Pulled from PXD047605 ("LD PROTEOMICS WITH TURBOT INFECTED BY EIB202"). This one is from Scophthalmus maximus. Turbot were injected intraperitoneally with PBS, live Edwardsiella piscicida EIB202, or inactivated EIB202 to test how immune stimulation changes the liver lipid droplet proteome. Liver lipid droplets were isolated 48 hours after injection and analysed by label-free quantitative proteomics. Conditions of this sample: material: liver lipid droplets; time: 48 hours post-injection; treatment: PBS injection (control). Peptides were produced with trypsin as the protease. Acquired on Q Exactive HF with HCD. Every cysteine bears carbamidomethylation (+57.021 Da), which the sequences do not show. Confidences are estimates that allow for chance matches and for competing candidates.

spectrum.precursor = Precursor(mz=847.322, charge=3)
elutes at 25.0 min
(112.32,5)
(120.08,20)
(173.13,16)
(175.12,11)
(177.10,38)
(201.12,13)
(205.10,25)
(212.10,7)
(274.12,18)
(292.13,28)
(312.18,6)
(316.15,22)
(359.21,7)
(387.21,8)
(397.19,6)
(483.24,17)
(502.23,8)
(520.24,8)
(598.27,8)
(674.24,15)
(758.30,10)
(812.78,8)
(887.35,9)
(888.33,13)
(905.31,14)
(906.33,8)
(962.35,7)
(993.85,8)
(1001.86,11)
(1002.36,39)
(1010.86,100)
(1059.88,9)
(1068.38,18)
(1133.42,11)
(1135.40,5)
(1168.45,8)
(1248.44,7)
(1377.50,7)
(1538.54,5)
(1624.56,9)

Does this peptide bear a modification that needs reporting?
None to report.

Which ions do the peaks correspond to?
1010.86 -> y17(2+) | 1002.36 -> y8 | 177.10 -> a2 | 292.13 -> b3 | 205.10 -> b2 | 316.15 -> internal-SLD | 120.08 -> Imm-F | 1068.38 -> y18(2+) | 274.12 -> b3-H2O | 483.24 -> y4 | 173.13 -> internal-SL-CO | 905.31 -> y15(2+) | 201.12 -> internal-SL | 1001.86 -> y17-H2O(2+) | 1133.42 -> y9 | 175.12 -> y1 | 758.30 -> y6 | 887.35 -> y7 | 1059.88 -> y18-NH3(2+) | 1624.56 -> y13 | 1168.45 -> y20(2+) | 812.78 -> y13(2+) | 387.21 -> b4-H2O | 598.27 -> y5 | 520.24 -> b5 | 502.23 -> b5-H2O | 962.35 -> y16(2+) | 1248.44 -> y10 | 212.10 -> internal-PN | 1377.50 -> y11 | 312.18 -> y2 | 397.19 -> internal-PNGQ

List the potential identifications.
GFSLDPNGQSCEDMDECDGNHR
Estimated confidence: 0.99

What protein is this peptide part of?
Fibrillin-1 (SMAX5B_012734, A0A2U9BBN6), residues 2596 to 2617 (shared; other genes: 1).

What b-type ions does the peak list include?
b2, b3 and b5.